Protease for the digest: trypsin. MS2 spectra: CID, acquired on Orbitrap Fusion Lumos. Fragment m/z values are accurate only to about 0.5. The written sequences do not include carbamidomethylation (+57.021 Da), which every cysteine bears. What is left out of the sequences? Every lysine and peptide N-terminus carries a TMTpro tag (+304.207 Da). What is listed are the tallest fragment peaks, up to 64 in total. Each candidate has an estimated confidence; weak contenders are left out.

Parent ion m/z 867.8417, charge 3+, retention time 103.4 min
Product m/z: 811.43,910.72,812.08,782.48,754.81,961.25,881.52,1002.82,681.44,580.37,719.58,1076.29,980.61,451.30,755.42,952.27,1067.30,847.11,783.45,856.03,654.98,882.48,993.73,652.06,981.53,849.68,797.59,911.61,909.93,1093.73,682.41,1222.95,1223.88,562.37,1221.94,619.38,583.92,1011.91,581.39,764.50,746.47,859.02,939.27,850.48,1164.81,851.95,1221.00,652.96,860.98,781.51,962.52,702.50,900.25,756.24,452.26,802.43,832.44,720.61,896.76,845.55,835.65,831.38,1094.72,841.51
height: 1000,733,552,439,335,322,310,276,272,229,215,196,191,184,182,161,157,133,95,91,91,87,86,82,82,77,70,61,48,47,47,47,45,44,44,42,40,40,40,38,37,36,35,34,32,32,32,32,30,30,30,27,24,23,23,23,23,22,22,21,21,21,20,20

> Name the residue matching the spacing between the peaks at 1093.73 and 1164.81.
Difference 71.08, in line with alanine (A) (residue mass 71.04).

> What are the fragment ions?
451.30 -> y1 +K, 580.37 -> y2 +E, 681.44 -> y3 +T, 782.48 -> y4 +T, 881.52 -> y5 +V, 1093.73 -> y7 +LV, 1164.81 -> y8 +A, 583.92 -> b5^2, 619.38 -> b6^2 +A, 654.98 -> b7^2 +A, 719.58 -> b8^2 +E, 754.81 -> b9^2 +A, 860.98 -> b11^2 +LV, 910.72 -> b12^2 +V, 961.25 -> b13^2 +T, 1076.29 -> b15^2 +TE, 562.37 -> y2-H2O, 764.50 -> y4-H2O, 952.27 -> b13-H2O^2, 1002.82 -> b14-H2O^2, 1067.30 -> b15-H2O^2, 811.43 -> y13^2 or b10^2, 980.61 -> y6 or b3, 452.26 -> y1 13C, 581.39 -> y2 13C, 682.41 -> y3 13C, 783.45 -> y4 13C, 882.48 -> y5 13C, 1094.72 -> y7 13C

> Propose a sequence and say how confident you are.
KGWGEAAEALVVTTEK (confidence 99%)